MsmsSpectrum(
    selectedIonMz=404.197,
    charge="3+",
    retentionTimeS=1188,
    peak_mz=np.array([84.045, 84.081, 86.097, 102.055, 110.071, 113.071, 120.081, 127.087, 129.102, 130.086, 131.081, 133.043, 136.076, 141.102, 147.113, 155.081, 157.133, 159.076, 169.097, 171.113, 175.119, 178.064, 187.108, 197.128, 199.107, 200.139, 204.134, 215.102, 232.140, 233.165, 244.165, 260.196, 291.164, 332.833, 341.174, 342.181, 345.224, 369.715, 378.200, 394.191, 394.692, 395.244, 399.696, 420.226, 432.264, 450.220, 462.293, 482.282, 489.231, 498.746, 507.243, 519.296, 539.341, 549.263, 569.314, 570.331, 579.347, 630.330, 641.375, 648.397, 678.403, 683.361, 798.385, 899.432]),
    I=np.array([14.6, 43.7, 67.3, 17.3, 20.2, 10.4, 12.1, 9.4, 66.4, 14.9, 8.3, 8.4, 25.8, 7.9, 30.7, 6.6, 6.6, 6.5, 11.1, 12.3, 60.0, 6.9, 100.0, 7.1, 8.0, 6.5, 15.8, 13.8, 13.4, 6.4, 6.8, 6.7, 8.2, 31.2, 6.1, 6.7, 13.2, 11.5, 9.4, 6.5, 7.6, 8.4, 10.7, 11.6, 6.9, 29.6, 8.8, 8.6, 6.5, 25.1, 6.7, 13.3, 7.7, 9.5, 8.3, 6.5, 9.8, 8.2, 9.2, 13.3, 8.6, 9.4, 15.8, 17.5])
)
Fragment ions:
175.119  y1
232.140  y2
345.224  y3
482.282  y4
569.314  y5
683.361  y6
342.181  y6²⁺
798.385  y7
399.696  y7²⁺
899.432  y8
450.220  y8²⁺
498.746  y9²⁺
332.833  y9³⁺
215.102  b2
187.108  a2
171.113  internal IG
197.128  internal VP
199.107  internal PT
86.097  immonium L/I
110.071  immonium H
Candidate: DVPTDNSHIGR
Conf.: 0.99
Theoretical neutral mass: 1209.5738 Da
Matched intensity: 47%
Cleavages seen: 9 of 10
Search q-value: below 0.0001

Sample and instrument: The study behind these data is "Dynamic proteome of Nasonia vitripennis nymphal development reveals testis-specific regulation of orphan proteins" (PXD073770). Origin (species): Nasonia vitripennis. Proteins were cut into peptides with trypsin. For these measurements the instrument was Q Exactive HF.